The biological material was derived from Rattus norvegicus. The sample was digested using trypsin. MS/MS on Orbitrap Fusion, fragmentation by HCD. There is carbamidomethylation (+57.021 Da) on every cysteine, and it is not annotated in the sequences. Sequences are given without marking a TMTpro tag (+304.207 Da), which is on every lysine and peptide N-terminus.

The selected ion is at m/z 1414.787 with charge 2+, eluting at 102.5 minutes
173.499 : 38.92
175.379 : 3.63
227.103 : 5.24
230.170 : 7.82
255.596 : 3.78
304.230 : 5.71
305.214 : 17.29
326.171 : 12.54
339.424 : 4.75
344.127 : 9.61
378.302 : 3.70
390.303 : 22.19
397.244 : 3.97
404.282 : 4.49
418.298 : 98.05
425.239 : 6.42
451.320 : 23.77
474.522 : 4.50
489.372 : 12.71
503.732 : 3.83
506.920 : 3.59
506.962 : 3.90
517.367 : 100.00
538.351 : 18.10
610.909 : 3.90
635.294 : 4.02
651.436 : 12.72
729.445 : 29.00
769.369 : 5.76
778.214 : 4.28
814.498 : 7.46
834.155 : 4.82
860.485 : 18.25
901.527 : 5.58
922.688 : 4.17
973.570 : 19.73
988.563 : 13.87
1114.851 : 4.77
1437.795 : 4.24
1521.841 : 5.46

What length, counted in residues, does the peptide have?
The peptide is 20 residues long.

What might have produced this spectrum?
{"LVPDMIPEVVSEQVSSYLSK": "99%"}

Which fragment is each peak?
{"517.367": "b2", "418.298": "b1", "729.445": "b4", "451.320": "y1", "390.303": "a1", "973.570": "b6", "860.485": "b5", "538.351": "y2", "305.214": "tag ion", "988.563": "y6", "651.436": "y3", "489.372": "a2", "326.171": "internal PEV", "344.127": "internal PDM", "814.498": "y4", "425.239": "internal PEVV", "901.527": "y5", "227.103": "internal PE"}

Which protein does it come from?
Cytosolic non-specific dipeptidase (Cndp2, Q6Q0N1), residues 344 to 363; it is shared, with other genes numbering 1.

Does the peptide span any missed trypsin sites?
Count: 0.

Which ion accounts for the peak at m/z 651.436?
Ion y3 is the peak at m/z 651.436: the last 3 residues (LSK), charge 1+.